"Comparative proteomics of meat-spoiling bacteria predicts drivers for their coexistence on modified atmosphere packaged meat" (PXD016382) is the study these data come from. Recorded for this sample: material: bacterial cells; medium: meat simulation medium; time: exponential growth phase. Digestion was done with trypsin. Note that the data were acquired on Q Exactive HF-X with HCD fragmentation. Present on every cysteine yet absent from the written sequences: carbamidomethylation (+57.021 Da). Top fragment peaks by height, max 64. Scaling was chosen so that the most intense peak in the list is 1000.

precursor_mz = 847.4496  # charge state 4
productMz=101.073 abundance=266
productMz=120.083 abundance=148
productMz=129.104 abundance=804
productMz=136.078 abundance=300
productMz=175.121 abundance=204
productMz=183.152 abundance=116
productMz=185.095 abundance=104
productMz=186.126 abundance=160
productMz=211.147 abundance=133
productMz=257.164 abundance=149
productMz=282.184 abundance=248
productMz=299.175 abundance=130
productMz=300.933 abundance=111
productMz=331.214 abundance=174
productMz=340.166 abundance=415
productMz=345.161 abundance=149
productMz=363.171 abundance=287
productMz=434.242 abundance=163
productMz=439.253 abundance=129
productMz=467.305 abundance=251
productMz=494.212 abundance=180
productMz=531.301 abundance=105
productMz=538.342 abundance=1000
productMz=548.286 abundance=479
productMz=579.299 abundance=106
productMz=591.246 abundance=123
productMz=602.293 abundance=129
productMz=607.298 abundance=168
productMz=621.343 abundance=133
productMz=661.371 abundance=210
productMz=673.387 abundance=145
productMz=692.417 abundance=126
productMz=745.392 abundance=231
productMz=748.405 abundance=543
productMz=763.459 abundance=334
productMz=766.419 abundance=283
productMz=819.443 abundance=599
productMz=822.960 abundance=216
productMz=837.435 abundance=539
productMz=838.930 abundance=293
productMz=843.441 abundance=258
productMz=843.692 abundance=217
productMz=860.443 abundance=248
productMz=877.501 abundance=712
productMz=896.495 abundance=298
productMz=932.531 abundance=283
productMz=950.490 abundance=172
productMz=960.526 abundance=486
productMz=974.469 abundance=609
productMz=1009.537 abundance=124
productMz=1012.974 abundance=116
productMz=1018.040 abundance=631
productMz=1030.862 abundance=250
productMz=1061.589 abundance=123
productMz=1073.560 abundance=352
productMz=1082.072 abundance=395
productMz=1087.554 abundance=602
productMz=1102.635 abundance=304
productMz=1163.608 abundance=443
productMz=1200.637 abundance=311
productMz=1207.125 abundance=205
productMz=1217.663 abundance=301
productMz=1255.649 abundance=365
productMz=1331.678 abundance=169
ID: AGKPLAPGANPSYQDGAFLGEKN[Deamidated]GLLASLNSTAR 98%
Modifications: deamidation on N23
Chemical formula: C148H236N42O49
Calculated mass: 3385.7266 Da
Error: +12.6 ppm
Bond coverage: 24 of 33
Measured neutral mass: 3385.769 Da
Order taken from the database: A1-K3, P4-L5, P7-G8, G16-A17, G20-E21, G24-L25, S31-A33
Assigned peaks:
a2 101.073
imm(F) 120.083
imm(Y) 136.078
y1 175.121
internal-PL-CO 183.152
internal-PS 185.095
internal-GK 186.126
internal-PL 211.147
b3 257.164
internal-PLA 282.184
internal-PGAN 340.166
y4 434.242
b10^2+ 439.253
b5 467.305
b12^2+ 531.301
b6 538.342
y5 548.286
internal-PSYQD 591.246
y6 661.371
y13^2+ 673.387
b8 692.417
y7 748.405
b9 763.459
y15^2+ 766.419
y8 819.443
y16^2+ 822.960
y24^3+ 837.435
b10 877.501
y17^2+ 896.495
y9 932.531
y28^3+ 950.490
y19^2+ 960.526
y20-NH3^2+ 1009.537
y20^2+ 1018.040
b12 1061.589
y21-NH3^2+ 1073.560
y21^2+ 1082.072
y11 1102.635
y22^2+ 1163.608
y12-NH3 1200.637
y23^2+ 1207.125
y12 1217.663
y24^2+ 1255.649